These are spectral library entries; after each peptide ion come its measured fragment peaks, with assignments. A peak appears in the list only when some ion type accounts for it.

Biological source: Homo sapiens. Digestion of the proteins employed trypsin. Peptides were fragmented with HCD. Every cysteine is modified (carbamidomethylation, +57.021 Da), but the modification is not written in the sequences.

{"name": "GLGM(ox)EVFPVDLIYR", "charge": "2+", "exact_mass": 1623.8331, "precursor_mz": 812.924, "mz_values": [120.081,143.118,175.119,205.065,228.134,277.085,334.108,375.171,433.173,440.213,451.268,504.214,539.283,564.351,575.287,603.285,875.500,1022.566,1121.637,1250.676], "intensity_values": [2,2,7,7,11,4,11,6,3,5,4,4,16,19,4,5,99,100,26,24], "assignment": ["immonium F","a(2)","y(1)","int GM(ox)","b(3)","int M(ox)E","int GM(ox)E","b(4)","int GM(ox)EV","b(5)-CH4SO","y(3)","b(5)","b(6)-CH4SO","y(4)","a(6)","b(6)","y(7)","y(8)","y(9)","y(10)"]}
Match probability: 99%